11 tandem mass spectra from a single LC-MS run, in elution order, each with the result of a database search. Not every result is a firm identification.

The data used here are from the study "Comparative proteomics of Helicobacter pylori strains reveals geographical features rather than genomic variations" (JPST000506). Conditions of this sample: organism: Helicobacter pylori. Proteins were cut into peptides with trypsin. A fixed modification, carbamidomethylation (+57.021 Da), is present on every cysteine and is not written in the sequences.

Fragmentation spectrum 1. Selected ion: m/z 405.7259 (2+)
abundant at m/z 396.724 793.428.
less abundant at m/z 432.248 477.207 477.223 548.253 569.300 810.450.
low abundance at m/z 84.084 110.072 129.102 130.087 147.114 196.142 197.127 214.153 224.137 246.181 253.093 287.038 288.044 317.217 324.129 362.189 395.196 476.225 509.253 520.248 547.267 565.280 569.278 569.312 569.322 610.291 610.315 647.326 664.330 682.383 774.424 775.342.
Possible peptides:
- QLHDAVK (confidence 99%)
Mods: none
Bonds covered: 6 of 6
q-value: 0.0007
Protein: Chaperonin GroEL (groEL, P42383)
Residues: 21-27
Species: Helicobacter pylori
Order not fixed by the main ion series: none
What each peak is: 110.072 H immonium | 129.102 y1-H2O | 130.087 y1-NH3 | 147.114 y1 | 214.153 a2 | 224.137 b2-H2O | 246.181 y2 | 253.093 HD internal | 317.217 y3 | 324.129 HDA internal | 362.189 b3-NH3 | 396.724 parent-H2O^2 | 432.248 y4 | 476.225 b4-H2O | 477.207 b4-NH3 | 547.267 b5-H2O | 548.253 b5-NH3 | 565.280 b5 | 569.300 y5 | 647.326 b6-NH3 | 664.330 b6 | 682.383 y6 | 810.450 parent

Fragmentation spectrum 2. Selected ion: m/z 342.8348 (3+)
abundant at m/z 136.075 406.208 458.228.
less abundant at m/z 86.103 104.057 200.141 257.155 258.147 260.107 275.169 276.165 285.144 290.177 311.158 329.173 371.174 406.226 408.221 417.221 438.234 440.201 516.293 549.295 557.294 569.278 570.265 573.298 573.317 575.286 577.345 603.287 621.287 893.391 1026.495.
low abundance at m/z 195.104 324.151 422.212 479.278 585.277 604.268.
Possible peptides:
- KAEEYMQK (confidence 90%)
Mods: none
Bonds covered: 4 of 7
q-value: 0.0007
Order not fixed by the main ion series: K1-A2, Q7-K8
What each peak is: 136.075 Y immonium | 200.141 b2 | 258.147 y2-NH3 | 260.107 MQ internal | 275.169 y2 | 285.144 y4^2 | 406.208 y3 | 458.228 b4 | 569.278 y4 | 603.287 b5-H2O | 604.268 b5-NH3 | 621.287 b5 | 1026.495 parent

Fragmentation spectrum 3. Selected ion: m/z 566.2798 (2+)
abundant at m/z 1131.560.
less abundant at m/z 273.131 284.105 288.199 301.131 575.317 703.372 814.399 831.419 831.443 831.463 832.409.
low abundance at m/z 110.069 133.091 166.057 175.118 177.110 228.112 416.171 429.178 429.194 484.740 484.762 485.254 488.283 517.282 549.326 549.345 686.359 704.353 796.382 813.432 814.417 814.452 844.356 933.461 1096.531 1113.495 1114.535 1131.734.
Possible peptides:
- YHQQSAEIR (confidence 99%)
Mods: none
Bonds covered: 7 of 8
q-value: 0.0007
Order not fixed by the main ion series: A6-E7
What each peak is: 110.069 H immonium | 175.118 y1 | 273.131 a2 | 288.199 y2 | 301.131 b2 | 429.194 b3 | 484.740 y8^2 | 488.283 y4 | 575.317 y5 | 686.359 y6-NH3 | 703.372 y6 | 813.432 y7-H2O | 814.399 y7-NH3 | 831.443 y7 | 844.356 b7 | 1131.560 parent

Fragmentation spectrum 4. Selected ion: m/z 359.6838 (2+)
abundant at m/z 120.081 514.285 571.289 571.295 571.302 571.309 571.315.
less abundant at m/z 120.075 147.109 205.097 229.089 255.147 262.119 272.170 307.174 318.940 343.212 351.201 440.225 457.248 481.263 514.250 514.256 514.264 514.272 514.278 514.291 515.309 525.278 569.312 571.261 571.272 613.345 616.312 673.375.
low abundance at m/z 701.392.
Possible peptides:
- FGGNAPR (confidence 99%)
Mods: none
Bonds covered: 5 of 6
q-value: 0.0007
Order not fixed by the main ion series: P6-R7
What each peak is: 120.081 F immonium | 205.097 b2 | 255.147 y2-NH3 | 262.119 b3 | 272.170 y2 | 343.212 y3 | 440.225 y4-NH3 | 457.248 y4 | 514.272 y5 | 571.295 y6

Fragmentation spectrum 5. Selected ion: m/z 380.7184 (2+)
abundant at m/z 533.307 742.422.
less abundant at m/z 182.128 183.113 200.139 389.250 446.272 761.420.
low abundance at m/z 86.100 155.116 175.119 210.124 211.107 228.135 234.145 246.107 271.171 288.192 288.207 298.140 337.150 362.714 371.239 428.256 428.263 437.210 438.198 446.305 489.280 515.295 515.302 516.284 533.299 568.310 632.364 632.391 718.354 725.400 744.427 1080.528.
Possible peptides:
- QVSGTLR (confidence 99%)
Mods: none
Bonds covered: 6 of 6
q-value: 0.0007
Protein: ATP synthase subunit alpha (atpA, P55987)
Residues: 378-384
Species: Helicobacter pylori
Order not fixed by the main ion series: none
What each peak is: 175.119 y1 | 200.139 a2 | 210.124 b2-H2O | 211.107 b2-NH3 | 228.135 b2 | 246.107 SGT internal | 271.171 y2-NH3 | 288.207 y2 | 298.140 b3-NH3 | 371.239 y3-H2O | 389.250 y3 | 428.263 y4-H2O | 446.272 y4 | 515.295 y5-H2O | 516.284 y5-NH3 | 533.307 y5 | 568.310 b6-H2O | 632.364 y6

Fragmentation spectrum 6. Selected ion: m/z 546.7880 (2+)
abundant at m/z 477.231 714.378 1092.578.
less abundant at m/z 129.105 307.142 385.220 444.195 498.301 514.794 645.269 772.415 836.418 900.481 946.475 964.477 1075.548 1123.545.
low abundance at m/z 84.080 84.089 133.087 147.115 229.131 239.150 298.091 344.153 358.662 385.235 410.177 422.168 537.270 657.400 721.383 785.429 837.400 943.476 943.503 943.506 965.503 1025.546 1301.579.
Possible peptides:
- KQDALSM[+15.9949]GVK (confidence 90%)
Mods: oxidation on M7
Bonds covered: 5 of 9
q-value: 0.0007
Order not fixed by the main ion series: A4-L5, S6-V9
What each peak is: 84.080 K-NH3 immonium | 147.115 y1 | 239.150 b2-H2O | 514.794 parent-CH4SO^2 | 537.270 y5 | 721.383 y7 | 772.415 y8-CH4SO | 836.418 y8 | 900.481 y9-CH4SO | 946.475 b9 | 964.477 y9 | 1092.578 parent

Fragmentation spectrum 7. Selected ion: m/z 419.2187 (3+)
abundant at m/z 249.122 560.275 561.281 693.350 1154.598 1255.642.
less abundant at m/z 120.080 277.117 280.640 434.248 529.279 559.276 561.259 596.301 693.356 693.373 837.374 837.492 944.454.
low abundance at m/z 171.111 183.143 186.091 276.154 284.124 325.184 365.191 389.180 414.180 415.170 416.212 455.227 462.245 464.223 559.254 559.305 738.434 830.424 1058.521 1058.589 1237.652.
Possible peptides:
- TPINHPYQSAK (confidence 99%)
Mods: none
Bonds covered: 6 of 10
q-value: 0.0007
Protein: Phenylalanine--tRNA ligase beta subunit (pheT, P56145)
Residues: 615-625
Species: Helicobacter pylori
Order not fixed by the main ion series: Y7-K11
What each peak is: 171.111 a2 | 365.191 INH internal | 389.180 PYQ internal | 416.212 y4-NH3 | 462.245 PINH internal | 464.223 y8-NH3^2 | 529.279 y9^2 | 596.301 y5 | 693.356 y6 | 830.424 y7 | 944.454 y8 | 1154.598 y10 | 1255.642 parent

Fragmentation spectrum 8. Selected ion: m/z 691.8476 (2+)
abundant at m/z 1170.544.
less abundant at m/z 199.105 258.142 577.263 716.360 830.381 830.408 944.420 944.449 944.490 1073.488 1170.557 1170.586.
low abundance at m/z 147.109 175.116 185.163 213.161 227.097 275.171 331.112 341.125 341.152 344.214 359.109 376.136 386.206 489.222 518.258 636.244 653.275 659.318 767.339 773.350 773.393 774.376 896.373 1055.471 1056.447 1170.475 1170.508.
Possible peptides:
- LVPENGGPTNEQK (confidence 99%)
Mods: none
Bonds covered: 8 of 12
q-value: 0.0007
Protein: Probable tautomerase HP_0924 (HP_0924, O25581)
Residues: 8-20
Species: Helicobacter pylori
Order not fixed by the main ion series: L1-V2, P8-T9, N10-E11, Q12-K13
What each peak is: 185.163 a2 | 213.161 b2 | 258.142 y2-NH3 | 275.171 y2 | 386.206 y3-H2O | 518.258 y4 | 577.263 y11-NH3^2 | 716.360 y6 | 773.393 y7 | 830.408 y8 | 944.449 y9 | 1055.471 y10-H2O | 1073.488 y10 | 1170.544 y11

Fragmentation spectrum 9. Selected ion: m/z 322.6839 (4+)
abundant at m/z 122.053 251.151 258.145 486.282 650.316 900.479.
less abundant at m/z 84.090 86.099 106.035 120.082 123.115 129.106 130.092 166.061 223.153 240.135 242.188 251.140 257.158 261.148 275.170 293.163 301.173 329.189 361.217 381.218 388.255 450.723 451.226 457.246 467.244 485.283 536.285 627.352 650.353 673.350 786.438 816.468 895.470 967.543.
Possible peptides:
- LHPTHSINIQK (confidence 50%)
- LHPTHSLNIQK (confidence 50%)
These differ only by I and L, which have the same mass.
What each peak is, assuming the first: 86.099 L/I immonium | 223.153 a2 | 251.151 b2 | 258.145 y2-NH3 | 275.170 y2 | 381.218 b10^3 | 388.255 y3 | 485.283 y4-NH3 | 536.285 PTHSI internal | 673.350 b6 | 786.438 b7 | 900.479 b8

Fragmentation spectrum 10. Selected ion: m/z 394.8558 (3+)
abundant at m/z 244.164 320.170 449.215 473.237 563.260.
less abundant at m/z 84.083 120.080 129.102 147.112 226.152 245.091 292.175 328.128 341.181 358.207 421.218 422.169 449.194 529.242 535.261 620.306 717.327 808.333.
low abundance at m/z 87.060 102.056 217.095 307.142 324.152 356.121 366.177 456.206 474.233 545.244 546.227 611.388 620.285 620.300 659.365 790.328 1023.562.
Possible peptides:
- RYENFDNPK (confidence 99%)
Mods: none
Bonds covered: 7 of 8
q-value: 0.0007
Protein: Threonine synthase (thrC, O24924)
Residues: 75-83
Species: Helicobacter pylori
Order not fixed by the main ion series: R1-Y2
What each peak is: 102.056 E immonium | 120.080 F immonium | 129.102 y1-H2O | 147.112 y1 | 226.152 y2-H2O | 244.164 y2 | 292.175 a2 | 320.170 b2 | 341.181 y3-NH3 | 358.207 y3 | 421.218 a3 | 449.215 b3 | 456.206 y4-NH3 | 473.237 y4 | 535.261 a4 | 545.244 b4-H2O | 546.227 b4-NH3 | 563.260 b4 | 620.306 y5 | 717.327 y6-NH3 | 808.333 b6-NH3

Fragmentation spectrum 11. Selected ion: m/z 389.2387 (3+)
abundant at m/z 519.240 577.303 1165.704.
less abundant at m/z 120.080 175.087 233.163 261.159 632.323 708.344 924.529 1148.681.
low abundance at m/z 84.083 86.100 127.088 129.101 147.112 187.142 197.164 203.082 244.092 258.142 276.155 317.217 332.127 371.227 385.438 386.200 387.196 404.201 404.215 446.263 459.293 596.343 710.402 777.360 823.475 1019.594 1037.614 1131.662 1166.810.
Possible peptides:
- KITLNHLQAK (confidence 90%)
Mods: none
Bonds covered: 7 of 9
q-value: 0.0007
Protein: 3-methyl-2-oxobutanoate hydroxymethyltransferase (panB, O25698)
Residues: 10-19
Species: Helicobacter pylori
Order not fixed by the main ion series: L7-A9
What each peak is: 129.101 y1-H2O | 147.112 y1 | 459.293 y4 | 596.343 y5 | 710.402 y6 | 823.475 y7 | 924.529 y8 | 1019.594 b9 | 1037.614 y9 | 1165.704 parent